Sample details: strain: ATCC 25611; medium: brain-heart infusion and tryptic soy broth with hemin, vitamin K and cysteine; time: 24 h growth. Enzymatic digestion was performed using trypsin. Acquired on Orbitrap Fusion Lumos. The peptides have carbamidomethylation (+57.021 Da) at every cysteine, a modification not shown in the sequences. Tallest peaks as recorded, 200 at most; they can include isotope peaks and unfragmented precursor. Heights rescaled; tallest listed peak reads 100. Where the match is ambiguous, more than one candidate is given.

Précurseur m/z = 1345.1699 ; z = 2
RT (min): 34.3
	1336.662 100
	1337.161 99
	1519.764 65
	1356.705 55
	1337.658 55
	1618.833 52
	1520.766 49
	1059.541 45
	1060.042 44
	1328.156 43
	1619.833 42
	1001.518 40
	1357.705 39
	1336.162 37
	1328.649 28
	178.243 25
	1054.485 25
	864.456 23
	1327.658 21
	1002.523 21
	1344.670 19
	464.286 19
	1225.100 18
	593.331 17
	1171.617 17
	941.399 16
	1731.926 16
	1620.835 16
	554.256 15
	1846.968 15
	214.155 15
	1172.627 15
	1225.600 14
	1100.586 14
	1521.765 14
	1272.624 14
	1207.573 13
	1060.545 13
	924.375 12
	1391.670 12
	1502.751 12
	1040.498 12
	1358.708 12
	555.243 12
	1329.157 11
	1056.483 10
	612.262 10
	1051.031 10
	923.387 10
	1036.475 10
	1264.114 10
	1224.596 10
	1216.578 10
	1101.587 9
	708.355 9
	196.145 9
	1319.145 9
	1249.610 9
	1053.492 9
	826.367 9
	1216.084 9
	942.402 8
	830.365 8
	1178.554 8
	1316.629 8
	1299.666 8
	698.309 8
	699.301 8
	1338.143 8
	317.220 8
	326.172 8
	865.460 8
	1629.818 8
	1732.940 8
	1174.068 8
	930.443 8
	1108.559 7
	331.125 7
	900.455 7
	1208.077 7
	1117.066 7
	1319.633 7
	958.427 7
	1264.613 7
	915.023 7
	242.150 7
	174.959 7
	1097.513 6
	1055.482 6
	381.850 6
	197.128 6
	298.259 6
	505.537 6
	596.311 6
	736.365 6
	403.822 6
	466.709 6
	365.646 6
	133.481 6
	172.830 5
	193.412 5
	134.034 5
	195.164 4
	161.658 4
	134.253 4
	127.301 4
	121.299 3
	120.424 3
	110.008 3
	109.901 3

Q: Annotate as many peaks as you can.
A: y3 (317.220); y4 (464.286); y5 (593.331); y6 (708.355); y7 (864.456); y8 (1001.518); y9 (1100.586); y10 (1171.617); y11 (1299.666); y12 (1356.705); y13 (1519.764); y14 (1618.833); y15 (1731.926); y19²⁺ (1059.541); y20²⁺ (1117.066); y21²⁺ (1174.068); y22²⁺ (1224.596); b2 (242.150); b9 (958.427); y13-NH3 (1502.751); y19-NH3²⁺ (1051.031); y22-NH3²⁺ (1216.084); y23-NH3²⁺ (1272.624); b3-NH3 (326.172); b5-H2O (554.256); b5-NH3 (555.243); b6-NH3 (612.262); b7-H2O (698.309); b7-NH3 (699.301); b8-H2O (826.367); b9-NH3 (941.399); b10-H2O (1053.492); b10-NH3 (1054.485); b12-NH3 (1316.629); b19-NH3²⁺ (1040.498); b21-NH3²⁺ (1178.554); a2 (214.155); parent-H2O²⁺ (1336.162); parent-NH3²⁺ (1336.662); int(TND) (331.125); y7 13C (865.460); b9-NH3 13C (942.402); y8 13C (1002.523); b10-NH3 13C (1055.482); y19²⁺ 13C (1060.042); y19²⁺ 13C2 (1060.545); y9 13C (1101.587); y10 13C (1172.627); y22-NH3²⁺ 13C (1216.578); y22²⁺ 13C (1225.100); y22²⁺ 13C2 (1225.600); parent-NH3²⁺ 13C (1337.161); parent-NH3²⁺ 13C2 (1337.658); y12 13C (1357.705); y12 13C2 (1358.708); y13 13C (1520.766); y13 13C2 (1521.765); y14 13C (1619.833); y14 13C2 (1620.835); y15 13C (1732.940)

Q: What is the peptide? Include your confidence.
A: QLTNDGSQNIVYGQAVHRDEFGIK, 99%

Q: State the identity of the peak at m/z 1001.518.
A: Identity of m/z 1001.518: y8 - the last 8 residues (HRDEFGIK), charge 1+.